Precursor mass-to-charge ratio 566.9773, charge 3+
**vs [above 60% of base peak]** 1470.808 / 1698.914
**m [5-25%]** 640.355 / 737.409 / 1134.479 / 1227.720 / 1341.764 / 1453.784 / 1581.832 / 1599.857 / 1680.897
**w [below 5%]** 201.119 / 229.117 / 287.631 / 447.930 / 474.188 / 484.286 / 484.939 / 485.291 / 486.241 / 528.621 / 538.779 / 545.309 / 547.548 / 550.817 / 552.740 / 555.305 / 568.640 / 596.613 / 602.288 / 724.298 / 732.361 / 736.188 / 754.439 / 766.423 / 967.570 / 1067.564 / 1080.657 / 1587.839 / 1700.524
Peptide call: VEENFLK[+86.0368]LTHVQR
Estimated probability: 90%
Calculated mass: 1697.9101 Da
Backbone bonds with an ion: 7 of 12
Source protein: PAT complex subunit CCDC47 (Ccdc47, Q9D024)
Residues: 413-425
Peak labels: b2 at 229.117, y10+++ at 447.930, y7++ at 484.286, y5 at 640.355, b6 at 732.361, y7 at 967.570, y8 at 1080.657, y9 at 1227.720, y10 at 1341.764, y11-NH3 at 1453.784, y11 at 1470.808, y12-H2O at 1581.832, y12 at 1599.857, precursor at 1698.914

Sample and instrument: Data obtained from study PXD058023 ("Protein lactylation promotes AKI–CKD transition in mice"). Sample species: Mus musculus. The peptides result from digestion with trypsin. The measurements were made on timsTOF Pro. Fragment m/z values are singly charged equivalents where a charge could be assigned, and as recorded otherwise.